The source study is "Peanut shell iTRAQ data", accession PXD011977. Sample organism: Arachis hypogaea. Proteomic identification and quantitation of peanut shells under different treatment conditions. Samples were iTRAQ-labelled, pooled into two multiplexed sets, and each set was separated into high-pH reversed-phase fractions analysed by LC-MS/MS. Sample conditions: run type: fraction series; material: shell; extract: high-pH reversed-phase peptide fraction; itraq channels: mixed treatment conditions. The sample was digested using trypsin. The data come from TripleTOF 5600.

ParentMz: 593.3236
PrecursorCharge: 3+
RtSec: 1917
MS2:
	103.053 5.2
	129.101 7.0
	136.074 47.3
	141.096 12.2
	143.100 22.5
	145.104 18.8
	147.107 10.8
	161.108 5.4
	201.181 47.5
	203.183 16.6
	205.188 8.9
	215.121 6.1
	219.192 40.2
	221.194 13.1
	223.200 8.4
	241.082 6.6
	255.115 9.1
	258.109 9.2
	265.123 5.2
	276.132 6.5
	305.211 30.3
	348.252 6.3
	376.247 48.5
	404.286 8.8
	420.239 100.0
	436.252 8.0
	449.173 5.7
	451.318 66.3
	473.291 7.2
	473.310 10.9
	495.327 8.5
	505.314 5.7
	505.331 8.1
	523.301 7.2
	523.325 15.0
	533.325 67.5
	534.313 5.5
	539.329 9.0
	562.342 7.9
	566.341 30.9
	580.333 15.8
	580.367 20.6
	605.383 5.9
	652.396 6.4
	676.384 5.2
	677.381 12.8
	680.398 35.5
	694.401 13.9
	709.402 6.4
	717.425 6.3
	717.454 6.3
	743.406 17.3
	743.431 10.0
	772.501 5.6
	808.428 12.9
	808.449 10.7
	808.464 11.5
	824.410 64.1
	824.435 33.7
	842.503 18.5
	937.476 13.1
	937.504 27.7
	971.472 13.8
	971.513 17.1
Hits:
#1 [iTRAQ8plex]-AFGEDFLQDK[iTRAQ8plex]	99%
Error: -1.0 ppm
Share of listed intensity explained: 29%
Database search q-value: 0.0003
Fragment matches: 451.318 [y1]; 566.341 [y2]; 694.401 [y3]; 376.247 [b1]; 523.325 [b2]; 580.333 [b3]; 824.410 [b5]; 971.472 [b6]; 676.384 [y3-18]; 677.381 [y3-17]; 505.314 [b2-18]; 348.252 [a1]; 495.327 [a2]; 305.211 [cleaved tag]